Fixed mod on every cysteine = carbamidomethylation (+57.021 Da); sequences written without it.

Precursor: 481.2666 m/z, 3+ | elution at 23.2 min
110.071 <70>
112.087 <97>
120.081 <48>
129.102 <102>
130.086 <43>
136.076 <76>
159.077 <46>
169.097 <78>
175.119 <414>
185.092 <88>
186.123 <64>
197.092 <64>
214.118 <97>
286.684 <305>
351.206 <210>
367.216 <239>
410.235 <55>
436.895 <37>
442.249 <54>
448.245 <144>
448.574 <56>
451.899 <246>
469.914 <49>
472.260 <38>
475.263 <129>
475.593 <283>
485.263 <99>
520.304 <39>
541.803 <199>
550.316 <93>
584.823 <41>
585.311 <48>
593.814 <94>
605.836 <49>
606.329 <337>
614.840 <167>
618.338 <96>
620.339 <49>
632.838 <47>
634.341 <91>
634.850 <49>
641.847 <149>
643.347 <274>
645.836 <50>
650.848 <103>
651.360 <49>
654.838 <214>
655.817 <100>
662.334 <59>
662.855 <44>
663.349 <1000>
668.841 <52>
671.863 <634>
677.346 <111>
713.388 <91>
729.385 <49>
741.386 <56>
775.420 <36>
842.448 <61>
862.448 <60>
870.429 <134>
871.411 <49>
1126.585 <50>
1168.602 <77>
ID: VNELREELQRR
Posterior probability: 99%
Calculated mass: 1440.7797 Da; Explained intensity: 63%; Bonds covered: 6 of 10; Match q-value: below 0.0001; Measured neutral mass: 1440.778 Da; Residues whose order the peaks leave open: L4-E6, L8-R10
Ion assignments:
| m/z | ion |
|---|---|
| 112.087 | immonium R-NH3 |
| 175.119 | y(1) |
| 186.123 | a(2) |
| 197.092 | b(2)-NH3 |
| 214.118 | b(2) |
| 286.684 | y(4)++ |
| 351.206 | y(5)++ |
| 367.216 | y(8)+++ |
| 442.249 | y(3)-NH3 |
| 448.245 | y(10)+++ |
| 475.263 | p-H2O+++ |
| 475.593 | p-NH3+++ |
| 485.263 | y(7)-NH3++ |
| 541.803 | y(8)-NH3++ |
| 550.316 | y(8)++ |
| 605.836 | y(9)-H2O++ |
| 606.329 | y(9)-NH3++ |
| 614.840 | y(9)++ |
| 634.341 | b(10)++ |
| 662.855 | y(10)-H2O++ |
| 663.349 | y(10)-NH3++ |
| 671.863 | y(10)++ |
| 713.388 | a(6) |
| 741.386 | b(6) |
| 870.429 | b(7) |

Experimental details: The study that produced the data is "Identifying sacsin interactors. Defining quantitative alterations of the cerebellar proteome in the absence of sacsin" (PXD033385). The study covers Homo sapiens and Mus musculus. Conditions of this sample: strain: C57BL/6; material: cerebellum; genotype: wild type; extract: whole tissue lysate (8 M urea); method: Orbitrap Exploris 480. Cleavage enzyme: trypsin. Method used for fragmentation: HCD.